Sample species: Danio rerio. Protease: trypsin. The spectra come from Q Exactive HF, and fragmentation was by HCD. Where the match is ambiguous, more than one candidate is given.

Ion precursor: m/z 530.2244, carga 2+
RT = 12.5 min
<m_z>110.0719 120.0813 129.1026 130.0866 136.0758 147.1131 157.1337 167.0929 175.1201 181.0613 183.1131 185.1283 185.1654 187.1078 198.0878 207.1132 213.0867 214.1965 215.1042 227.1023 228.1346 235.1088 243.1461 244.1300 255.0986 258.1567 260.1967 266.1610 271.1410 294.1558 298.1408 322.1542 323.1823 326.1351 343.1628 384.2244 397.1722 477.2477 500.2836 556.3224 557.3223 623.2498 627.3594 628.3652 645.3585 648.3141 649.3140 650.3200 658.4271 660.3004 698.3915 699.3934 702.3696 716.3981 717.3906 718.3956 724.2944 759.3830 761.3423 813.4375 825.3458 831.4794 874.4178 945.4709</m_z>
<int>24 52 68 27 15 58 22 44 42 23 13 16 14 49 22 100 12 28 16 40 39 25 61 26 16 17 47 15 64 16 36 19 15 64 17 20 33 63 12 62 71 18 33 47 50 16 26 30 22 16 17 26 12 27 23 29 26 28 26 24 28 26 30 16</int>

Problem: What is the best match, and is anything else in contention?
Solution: SFTTDADM[+15.9949]R - very high

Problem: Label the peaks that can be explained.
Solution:
m/z 120.0813: F immonium
m/z 175.1201: y1
m/z 207.1132: a2
m/z 235.1088: b2
m/z 258.1567: y2-64
m/z 322.1542: y2
m/z 623.2498: y5
m/z 660.3004: y6-64
m/z 724.2944: y6
m/z 761.3423: y7-64
m/z 825.3458: y7